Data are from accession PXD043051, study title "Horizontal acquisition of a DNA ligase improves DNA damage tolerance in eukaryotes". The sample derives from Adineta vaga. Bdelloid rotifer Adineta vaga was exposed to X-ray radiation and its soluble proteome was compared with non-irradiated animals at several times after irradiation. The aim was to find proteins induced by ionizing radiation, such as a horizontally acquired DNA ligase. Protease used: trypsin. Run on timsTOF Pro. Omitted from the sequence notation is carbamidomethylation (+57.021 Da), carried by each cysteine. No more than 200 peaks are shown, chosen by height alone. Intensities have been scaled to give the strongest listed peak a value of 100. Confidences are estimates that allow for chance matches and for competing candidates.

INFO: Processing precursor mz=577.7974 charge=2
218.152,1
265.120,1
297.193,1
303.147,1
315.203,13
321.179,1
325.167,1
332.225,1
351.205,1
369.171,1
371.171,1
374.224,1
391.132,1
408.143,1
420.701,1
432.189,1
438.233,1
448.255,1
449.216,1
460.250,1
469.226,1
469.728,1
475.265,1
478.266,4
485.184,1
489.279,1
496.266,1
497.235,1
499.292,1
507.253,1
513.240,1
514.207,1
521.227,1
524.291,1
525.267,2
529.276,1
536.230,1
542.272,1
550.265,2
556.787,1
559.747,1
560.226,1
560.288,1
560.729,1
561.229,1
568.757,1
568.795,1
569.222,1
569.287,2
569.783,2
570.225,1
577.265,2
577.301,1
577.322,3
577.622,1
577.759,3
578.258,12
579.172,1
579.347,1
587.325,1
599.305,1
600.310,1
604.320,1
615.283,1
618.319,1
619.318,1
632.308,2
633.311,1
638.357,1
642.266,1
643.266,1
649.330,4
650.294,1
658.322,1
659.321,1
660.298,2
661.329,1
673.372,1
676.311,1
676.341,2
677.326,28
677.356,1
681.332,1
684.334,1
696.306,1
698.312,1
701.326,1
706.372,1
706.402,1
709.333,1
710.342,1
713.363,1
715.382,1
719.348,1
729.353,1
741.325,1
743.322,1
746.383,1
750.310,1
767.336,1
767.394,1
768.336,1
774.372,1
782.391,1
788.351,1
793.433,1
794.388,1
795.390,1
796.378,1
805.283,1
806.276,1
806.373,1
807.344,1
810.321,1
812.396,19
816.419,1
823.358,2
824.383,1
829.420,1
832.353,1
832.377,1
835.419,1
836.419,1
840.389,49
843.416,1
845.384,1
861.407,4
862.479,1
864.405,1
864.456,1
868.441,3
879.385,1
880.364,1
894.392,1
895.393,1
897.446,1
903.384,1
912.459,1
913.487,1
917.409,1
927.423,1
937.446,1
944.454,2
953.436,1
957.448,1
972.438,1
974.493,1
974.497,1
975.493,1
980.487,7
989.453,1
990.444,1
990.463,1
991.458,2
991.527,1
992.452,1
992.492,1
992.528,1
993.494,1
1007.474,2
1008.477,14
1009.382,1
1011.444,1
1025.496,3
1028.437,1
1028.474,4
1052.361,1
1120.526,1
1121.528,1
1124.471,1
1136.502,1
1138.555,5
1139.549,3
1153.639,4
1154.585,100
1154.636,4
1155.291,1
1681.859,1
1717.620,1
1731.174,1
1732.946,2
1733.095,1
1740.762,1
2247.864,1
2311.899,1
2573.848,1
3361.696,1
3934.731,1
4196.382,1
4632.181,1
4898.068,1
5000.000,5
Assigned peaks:
y2 +AK	218.15
y3 +P	315.20
y4 +Y	478.27
y6 +EV	706.37
y7 +E	835.42
y8 +R	991.53
y8++	496.27
b3 +YRE	449.22
b5 +EV	677.33
b6 +Y	840.39
b6++	420.70
b7 +P	937.45
b7++	469.23
b8 +A	1008.48
y3-H2O	297.19
y8-NH3	974.50
b2-NH3	303.15
b3-NH3	432.19
b5-NH3	660.30
b6-NH3	823.36
b8-NH3	991.46
a5	649.33
a6	812.40
a8	980.49
parent-H2O++	568.80
parent-NH3++	569.29
parent	1154.59
int. EEVY	521.23
b7++ isotope	469.73
y7 isotope	836.42
y8-NH3 isotope	975.49
y8 isotope	992.53
Peptide call: YREEVYPAK
How sure: high
Modifications: none | Calculated mass: 1153.5768 Da | Error: +3.0 ppm | Intensity explained: 63% | Bond coverage: 7 of 8 | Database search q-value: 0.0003 | Neutral mass: 1153.580 Da | Residues whose order the peaks leave open: E4-V5